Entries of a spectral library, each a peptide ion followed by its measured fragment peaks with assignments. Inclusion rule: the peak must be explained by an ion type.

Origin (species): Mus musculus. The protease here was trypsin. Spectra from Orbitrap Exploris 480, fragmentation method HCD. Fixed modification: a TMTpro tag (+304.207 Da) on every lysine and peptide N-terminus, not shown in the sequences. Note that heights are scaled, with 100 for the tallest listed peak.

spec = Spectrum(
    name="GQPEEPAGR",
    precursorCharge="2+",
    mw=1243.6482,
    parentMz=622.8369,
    ms2=[(158.0934, 13, "y1-NH3"), (175.1199, 44, "y1"), (215.1153, 12, "y2-NH3"), (232.1420, 16, "y2"), (356.1472, 18, "internal PEE"), (362.2386, 25, "b1"), (383.2065, 26, "y4-NH3"), (400.2334, 100, "y4"), (490.2976, 57, "b2"), (529.2770, 31, "y5"), (716.3945, 29, "b4"), (738.3439, 20, "y7-NH3"), (755.3729, 29, "y7"), (845.4390, 33, "b5"), (866.4061, 10, "y8-NH3")]
)
Confidence in the match: firm

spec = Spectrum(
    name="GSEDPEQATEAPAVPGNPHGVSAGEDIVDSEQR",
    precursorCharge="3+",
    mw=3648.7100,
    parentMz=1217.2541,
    ms2=[(141.1032, 5, "internal AP-CO"), (155.0826, 5, "internal PG"), (169.0983, 16, "internal AP"), (175.1202, 10, "y1"), (207.1257, 5, "internal PH-CO"), (227.1043, 7, "internal PE"), (235.1207, 10, "internal PH"), (240.1361, 5, "internal APA"), (268.1678, 6, "internal PAV"), (269.1265, 11, "internal PGN"), (302.1368, 5, "internal ATE"), (303.1797, 12, "y2"), (355.1637, 14, "internal PEQ"), (503.2395, 6, "internal PGNPH"), (519.2559, 43, "y4"), (578.3149, 9, "b3"), (634.2831, 6, "y5"), (693.3429, 100, "b4"), (733.3519, 5, "y6"), (799.8790, 5, "y15++"), (800.3807, 8, "y15++ isotope"), (846.4374, 22, "y7"), (848.4044, 8, "y16++"), (848.9080, 9, "y16++ isotope"), (919.4399, 28, "b6"), (961.4642, 7, "y8"), (973.9550, 5, "y19-NH3++"), (982.4657, 21, "y19++"), (982.9672, 34, "y19++ isotope"), (1047.4993, 18, "b7"), (1118.5455, 12, "b8"), (1147.5305, 11, "y10"), (1219.5785, 10, "b9"), (1305.6007, 27, "y12"), (1330.6202, 5, "b10-H2O"), (1348.6292, 19, "b10"), (1404.6691, 7, "y13"), (1419.6675, 23, "b11"), (1461.6924, 29, "y14"), (1587.7573, 6, "b13"), (1598.7518, 6, "y15"), (1686.8270, 7, "b14"), (1687.8303, 8, "b14 isotope"), (1695.8057, 15, "y16"), (1963.9232, 20, "y19")]
)
Confidence in the match: firm

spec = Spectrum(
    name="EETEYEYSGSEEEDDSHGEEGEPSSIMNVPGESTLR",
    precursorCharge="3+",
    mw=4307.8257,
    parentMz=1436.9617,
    ms2=[(136.0765, 6, "immonium Y"), (175.1202, 14, "y1"), (225.1000, 3, "internal SH"), (284.1262, 3, "internal GEP"), (305.2158, 3, "cleaved tag"), (434.2599, 11, "b1"), (476.2861, 15, "y4"), (563.3040, 8, "b2"), (605.3299, 3, "y5"), (662.3503, 6, "y6"), (664.3531, 6, "b3"), (741.3943, 3, "y7-H2O"), (742.3761, 8, "y7-NH3"), (759.4045, 100, "y7"), (793.3959, 17, "b4"), (858.4739, 12, "y8"), (956.4579, 10, "b5"), (972.5165, 14, "y9"), (1085.5032, 22, "b6"), (1103.5585, 19, "y10"), (1216.6428, 6, "y11"), (1248.5677, 12, "b7"), (1254.0045, 3, "b19++"), (1254.5044, 6, "b19++ isotope"), (1303.6812, 6, "y12"), (1335.5979, 5, "b8"), (1411.5563, 5, "b22++"), (1412.0604, 12, "b22++ isotope"), (1431.2933, 3, "p-NH3+++"), (1470.7479, 3, "y14-NH3"), (1487.7631, 39, "y14"), (1673.8293, 7, "y16"), (1674.8315, 10, "y16 isotope"), (1802.8691, 4, "y17"), (1803.8741, 5, "y17 isotope"), (1988.9370, 5, "y19"), (1989.9357, 10, "y19 isotope")]
)
Confidence in the match: firm

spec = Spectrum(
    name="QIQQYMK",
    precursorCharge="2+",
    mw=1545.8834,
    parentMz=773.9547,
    ms2=[(136.0764, 4, "immonium Y"), (242.1516, 3, "internal IQ"), (305.2165, 25, "cleaved tag"), (370.2105, 4, "internal IQQ"), (405.2808, 22, "a1"), (433.2758, 100, "b1"), (451.3232, 47, "y1"), (518.3656, 16, "a2"), (546.3608, 44, "b2"), (582.3647, 39, "y2"), (646.4261, 8, "a3"), (674.4203, 46, "b3"), (745.4288, 39, "y3"), (765.4423, 7, "p-NH3++"), (785.4517, 2, "b4-NH3"), (802.4798, 51, "b4"), (855.4756, 4, "y4-H2O"), (856.4623, 11, "y4-NH3"), (873.4880, 24, "y4"), (937.5487, 15, "a5"), (948.5194, 4, "b5-NH3"), (965.5447, 29, "b5"), (984.5219, 12, "y5-NH3"), (1001.5475, 26, "y5"), (1096.5865, 16, "b6"), (1114.6378, 16, "y6")]
)
Confidence in the match: firm